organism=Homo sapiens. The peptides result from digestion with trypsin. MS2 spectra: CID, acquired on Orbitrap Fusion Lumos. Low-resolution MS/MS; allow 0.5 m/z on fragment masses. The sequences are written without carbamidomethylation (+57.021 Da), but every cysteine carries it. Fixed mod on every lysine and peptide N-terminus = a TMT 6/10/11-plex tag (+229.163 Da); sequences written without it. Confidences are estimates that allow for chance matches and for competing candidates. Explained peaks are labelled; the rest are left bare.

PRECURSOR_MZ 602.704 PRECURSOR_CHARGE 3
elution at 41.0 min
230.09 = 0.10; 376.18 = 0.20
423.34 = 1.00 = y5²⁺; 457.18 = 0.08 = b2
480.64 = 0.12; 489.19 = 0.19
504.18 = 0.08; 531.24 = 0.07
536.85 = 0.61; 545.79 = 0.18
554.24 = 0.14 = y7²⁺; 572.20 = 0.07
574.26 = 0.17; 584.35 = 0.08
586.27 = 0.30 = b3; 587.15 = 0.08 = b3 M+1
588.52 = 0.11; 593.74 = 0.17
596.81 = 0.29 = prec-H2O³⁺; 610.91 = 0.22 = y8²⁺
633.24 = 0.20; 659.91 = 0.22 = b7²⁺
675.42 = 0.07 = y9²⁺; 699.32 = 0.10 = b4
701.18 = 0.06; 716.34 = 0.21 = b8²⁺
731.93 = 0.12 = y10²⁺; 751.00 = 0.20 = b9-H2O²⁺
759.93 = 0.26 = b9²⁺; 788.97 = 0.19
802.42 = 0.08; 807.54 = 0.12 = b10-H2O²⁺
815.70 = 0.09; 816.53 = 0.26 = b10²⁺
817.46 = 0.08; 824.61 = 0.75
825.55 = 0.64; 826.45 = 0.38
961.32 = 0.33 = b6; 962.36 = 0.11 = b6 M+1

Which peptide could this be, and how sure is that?
NIELFDKLSLR
Estimated probability: 99%

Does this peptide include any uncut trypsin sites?
Yes, 1; the enzyme did not cut after K7.

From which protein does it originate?
BTB/POZ domain-containing adapter for CUL3-mediated RhoA degradation protein 2 (TNFAIP1, Q13829), residues 182 to 192; the same sequence is also encoded elsewhere (other genes: 1).

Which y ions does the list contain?
y5, y7, y8, y9 and y10.

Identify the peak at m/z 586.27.
You are looking at b3 at m/z 586.27, which corresponds to the first 3 residues (NIE), charge 1+.